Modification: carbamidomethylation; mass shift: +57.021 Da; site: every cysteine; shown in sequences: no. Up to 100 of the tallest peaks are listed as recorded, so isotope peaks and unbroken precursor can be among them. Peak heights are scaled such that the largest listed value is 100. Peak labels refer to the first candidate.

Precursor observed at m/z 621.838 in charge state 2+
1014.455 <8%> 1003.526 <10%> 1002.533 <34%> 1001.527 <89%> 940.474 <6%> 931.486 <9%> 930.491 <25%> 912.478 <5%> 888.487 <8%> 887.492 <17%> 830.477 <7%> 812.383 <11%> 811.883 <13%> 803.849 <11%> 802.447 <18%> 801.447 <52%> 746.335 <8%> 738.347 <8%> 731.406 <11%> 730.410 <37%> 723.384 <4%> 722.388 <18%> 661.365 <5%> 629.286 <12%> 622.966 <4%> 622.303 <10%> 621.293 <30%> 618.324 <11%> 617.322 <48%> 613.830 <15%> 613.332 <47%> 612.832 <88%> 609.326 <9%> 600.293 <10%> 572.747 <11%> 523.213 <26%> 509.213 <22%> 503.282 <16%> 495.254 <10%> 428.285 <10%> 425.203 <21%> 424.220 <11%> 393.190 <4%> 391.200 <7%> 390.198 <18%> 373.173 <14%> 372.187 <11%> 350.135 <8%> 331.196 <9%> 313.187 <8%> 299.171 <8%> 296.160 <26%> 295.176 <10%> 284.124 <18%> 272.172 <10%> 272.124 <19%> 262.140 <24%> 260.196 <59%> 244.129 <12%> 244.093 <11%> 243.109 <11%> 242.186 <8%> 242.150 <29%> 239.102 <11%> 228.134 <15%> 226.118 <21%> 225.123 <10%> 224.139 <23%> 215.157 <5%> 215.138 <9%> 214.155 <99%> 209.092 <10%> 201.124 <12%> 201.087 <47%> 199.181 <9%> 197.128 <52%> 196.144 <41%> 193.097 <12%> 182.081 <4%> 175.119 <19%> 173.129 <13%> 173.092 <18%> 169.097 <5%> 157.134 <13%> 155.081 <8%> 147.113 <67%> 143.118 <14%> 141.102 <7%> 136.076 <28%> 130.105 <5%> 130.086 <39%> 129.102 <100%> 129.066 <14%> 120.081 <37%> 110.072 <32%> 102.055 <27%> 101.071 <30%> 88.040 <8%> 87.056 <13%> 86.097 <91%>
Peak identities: 129.102 y1-H2O; 214.155 a2; 86.097 immonium L/I; 1001.527 y9; 612.832 parent-H2O++; 147.113 y1; 801.447 y7; 617.322 y5; 613.332 parent-H2O++ iso1; 201.087 int(AE); 130.086 y1-NH3; 730.410 y6; 1002.533 y9 iso1; 101.071 a1; 242.150 b2; 102.055 immonium E; 296.160 b3-NH3; 930.491 y8; 262.140 y2; 224.139 b2-H2O; 425.203 b4-NH3; 272.124 int(AEA); 173.092 int(AE-CO); 390.198 y3; 722.388 b7-H2O; 802.447 y7 iso1; 503.282 y4; 613.830 parent-H2O++ iso2; 228.134 int(IN); 373.173 y3-NH3; 87.056 immonium N; 244.129 y2-H2O; 731.406 y6 iso1; 618.324 y5 iso1; 372.187 y3-H2O; 424.220 b4-H2O; 244.093 int(QD); 295.176 b3-H2O; 600.293 y5-NH3; 225.123 b2-NH3; 495.254 b5-H2O; 931.486 y8 iso1; 609.326 b6-NH3; 313.187 b3; 299.171 int(AIN); 88.040 immonium D; 391.200 y3 iso1; 215.157 a2 iso1; 130.105 y1-H2O iso1; 912.478 y8-H2O
Peptide call: QIAEAINLQDK
Conf.: 99%
Not ruled out: none
Mods: none
Elemental formula: C53H91N15O19
Order taken from the database: Q1-I2

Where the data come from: Source species: Homo sapiens. The sample: run type: fraction series; strain: Hep3B; material: cells; health: hepatocellular carcinoma; method: Q Exactive, data-dependent LC-MS/MS; fraction: fraction 24. Fragmentation | HCD.